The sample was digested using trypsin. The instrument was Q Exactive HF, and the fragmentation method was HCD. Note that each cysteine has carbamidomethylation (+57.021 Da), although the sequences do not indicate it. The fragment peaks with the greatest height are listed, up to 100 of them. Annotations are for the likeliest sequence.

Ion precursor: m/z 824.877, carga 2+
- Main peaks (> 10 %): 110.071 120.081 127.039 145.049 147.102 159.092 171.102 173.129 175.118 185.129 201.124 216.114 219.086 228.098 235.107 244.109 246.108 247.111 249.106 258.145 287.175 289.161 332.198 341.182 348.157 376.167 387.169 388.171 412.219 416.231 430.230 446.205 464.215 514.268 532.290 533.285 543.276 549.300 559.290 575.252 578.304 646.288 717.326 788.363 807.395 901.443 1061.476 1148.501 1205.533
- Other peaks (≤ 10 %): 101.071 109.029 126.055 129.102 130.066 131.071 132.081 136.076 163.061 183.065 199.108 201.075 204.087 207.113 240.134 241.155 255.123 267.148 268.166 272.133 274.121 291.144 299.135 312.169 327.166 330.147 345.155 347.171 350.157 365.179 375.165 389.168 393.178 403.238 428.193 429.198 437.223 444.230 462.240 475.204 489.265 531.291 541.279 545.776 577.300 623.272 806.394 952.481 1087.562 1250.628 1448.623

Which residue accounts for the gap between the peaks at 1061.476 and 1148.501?
Measured gap 87.025 versus residue mass 87.032: a match to serine (S).

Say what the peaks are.
175.118: y1 +R
289.161: y2 +N
575.252: y5 +GND
646.288: y6 +A
717.326: y7 +A
788.363: y8 +A
901.443: y9 +I
1061.476: y10 +C
1148.501: y11 +S
1205.533: y12 +G
1448.623: y14 +GW
201.124: b2 +SL
258.145: b3 +G
272.133: y2-17
240.134: b3-18
173.129: a2
345.155: internal CIA
159.092: imm W

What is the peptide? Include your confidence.
SLGWGSCIAAAGNDNR
Estimated probability: 99%

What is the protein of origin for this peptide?
Intraflagellar transport protein 172 (IFT172, Q5DM57), residues 208 to 223.

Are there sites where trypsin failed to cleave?
The peptide contains none.

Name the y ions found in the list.
y1, y2, y5, y6, y7, y8, y9, y10, y11, y12 and y14.

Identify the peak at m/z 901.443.
That peak, m/z 901.443, is y9: the last 9 residues (IAAAGNDNR), charge 1+.